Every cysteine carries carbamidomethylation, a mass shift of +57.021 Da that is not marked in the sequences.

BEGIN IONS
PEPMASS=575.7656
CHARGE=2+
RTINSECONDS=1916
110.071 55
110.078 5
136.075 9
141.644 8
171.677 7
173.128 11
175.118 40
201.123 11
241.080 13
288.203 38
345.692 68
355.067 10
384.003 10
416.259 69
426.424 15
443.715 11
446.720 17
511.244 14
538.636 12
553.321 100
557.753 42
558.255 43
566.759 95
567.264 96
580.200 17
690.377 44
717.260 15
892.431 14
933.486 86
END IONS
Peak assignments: 175.118 y1 +R, 288.203 y2 +L, 416.259 y3 +Q, 553.321 y4 +H, 690.377 y5 +H, 345.692 y5(2+), 892.431 y7 +SD, 446.720 y7(2+), 511.244 y8(2+) +E, 241.080 b2-H2O, 580.200 b5-H2O, 717.260 b6-H2O, 566.759 prec-H2O(2+), 110.071 imm. H, 567.264 prec-H2O(2+) isotope
Ranking:
1. EESDHHQLR - firm, 99%
Chemical formula: C46H71N17O18
Theoretical neutral mass: 1149.5163 Da
Mass error: +0.3 ppm
Intensity explained: 71%
Protein's organism: Homo sapiens
Order not fixed by the main ion series: S3-D4

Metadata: The sample is from Homo sapiens. The technique used to fragment the peptides was HCD.